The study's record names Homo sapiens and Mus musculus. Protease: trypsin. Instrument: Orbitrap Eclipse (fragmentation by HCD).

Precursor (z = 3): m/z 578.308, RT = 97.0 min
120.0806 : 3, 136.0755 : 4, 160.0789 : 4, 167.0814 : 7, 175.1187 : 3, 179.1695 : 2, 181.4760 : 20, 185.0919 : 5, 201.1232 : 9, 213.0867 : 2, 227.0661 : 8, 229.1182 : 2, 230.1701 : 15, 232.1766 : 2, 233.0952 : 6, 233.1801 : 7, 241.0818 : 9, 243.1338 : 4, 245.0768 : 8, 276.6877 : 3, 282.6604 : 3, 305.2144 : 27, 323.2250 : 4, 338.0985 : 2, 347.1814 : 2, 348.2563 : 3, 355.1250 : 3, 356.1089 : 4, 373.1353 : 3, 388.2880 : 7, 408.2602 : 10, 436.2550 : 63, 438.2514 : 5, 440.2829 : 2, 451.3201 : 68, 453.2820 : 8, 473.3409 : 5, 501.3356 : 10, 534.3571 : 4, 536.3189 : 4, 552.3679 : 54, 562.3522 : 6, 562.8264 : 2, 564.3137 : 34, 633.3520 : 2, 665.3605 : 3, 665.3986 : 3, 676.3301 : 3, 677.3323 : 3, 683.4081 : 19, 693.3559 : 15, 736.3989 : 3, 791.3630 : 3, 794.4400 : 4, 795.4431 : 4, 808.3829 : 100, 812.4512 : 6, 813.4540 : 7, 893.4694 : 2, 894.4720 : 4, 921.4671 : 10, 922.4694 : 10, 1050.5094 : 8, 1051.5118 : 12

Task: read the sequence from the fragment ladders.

Taking the precursor at m/z 578.308 with its charge of 3+, we get a neutral mass of 1731.902 Da.

Start at 19.018 (water plus a proton) and follow the y series from the C-terminus:
y1 451.3201: +432.3023 = K(+304.21)
y2 552.3679: +101.0478 = T
y3 683.4081: +131.0402 = M
y4 812.4512: +129.0431 = E
Between the last y ion and the whole peptide (MH+): 920.46 = residues not identified by this step

b ladder, read from the N-terminal end, beginning with a proton (1.007):
b1 436.2550: +435.2477 = M with the terminal +304.21
b2 564.3137: +128.0587 = Q
b3 693.3559: +129.0422 = E
b4 808.3829: +115.0270 = D
b5 921.4671: +113.0842 = L/I
b6 1050.5094: +129.0423 = E
Interval from the last b ion to the full peptide (MH+ less H2O): 664.39 = residues not identified by this step

Sequence matched: [TMTpro]-MQEDIEMTK[TMTpro] (theoretical mass 1731.903 Da). The mass differences alone cannot distinguish L from I.

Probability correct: 99%
Matched peaks: 451.3201 [y1 +K[TMTpro]], 552.3679 [y2 +T], 276.6877 [y2 2+], 683.4081 [y3 +M], 812.4512 [y4 +E], 436.2550 [b1 +[TMTpro]-M], 564.3137 [b2 +Q], 693.3559 [b3 +E], 808.3829 [b4 +D], 921.4671 [b5 +I], 1050.5094 [b6 +E], 534.3571 [y2-H2O], 665.3986 [y3-H2O], 794.4400 [y4-H2O], 676.3301 [b3-NH3], 791.3630 [b4-NH3], 408.2602 [a1], 536.3189 [a2], 665.3605 [a3], 893.4694 [a5], 201.1232 [int DI-CO], 227.0661 [int ED-H2O], 229.1182 [int DI], 233.0952 [int MT], 243.1338 [int IE], 245.0768 [int ED], 355.1250 [int QED-H2O], 373.1353 [int QED], 305.2144 [tag ion], 922.4694 [b5 13C]